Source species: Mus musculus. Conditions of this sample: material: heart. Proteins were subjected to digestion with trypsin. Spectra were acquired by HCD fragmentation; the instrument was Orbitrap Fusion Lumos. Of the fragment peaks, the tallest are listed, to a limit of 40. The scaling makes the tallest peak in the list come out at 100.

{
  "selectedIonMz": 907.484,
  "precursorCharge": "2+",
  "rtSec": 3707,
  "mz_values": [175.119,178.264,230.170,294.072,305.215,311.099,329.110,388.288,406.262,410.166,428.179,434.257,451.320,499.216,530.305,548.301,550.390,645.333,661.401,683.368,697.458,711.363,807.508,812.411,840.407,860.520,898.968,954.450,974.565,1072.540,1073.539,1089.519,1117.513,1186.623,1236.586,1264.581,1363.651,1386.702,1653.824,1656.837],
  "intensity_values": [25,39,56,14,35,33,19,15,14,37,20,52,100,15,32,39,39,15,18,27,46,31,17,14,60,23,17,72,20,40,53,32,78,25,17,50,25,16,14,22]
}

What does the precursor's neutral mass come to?
1812.953 Da. Working: subtract the proton mass 1.00728 from the m/z, then multiply by 2.

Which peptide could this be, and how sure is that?
[+304.2071]-ENYENYFVK[+304.2071] (99%)

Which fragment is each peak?
305.215 (tag ion), 406.262 (a1), 434.257 (b1), 451.320 (y1), 548.301 (b2), 550.390 (y2), 683.368 (a3), 697.458 (y3), 711.363 (b3), 812.411 (a4), 840.407 (b4), 860.520 (y4), 898.968 (precursor-NH3^2+), 954.450 (b5), 974.565 (y5), 1089.519 (a6), 1117.513 (b6), 1236.586 (a7), 1264.581 (b7), 1363.651 (b8)

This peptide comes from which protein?
Glutamyl-tRNA(Gln) amidotransferase subunit A, mitochondrial (Qrsl1, Q9CZN8), residues 383 to 391.

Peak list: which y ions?
y1, y2, y3, y4 and y5.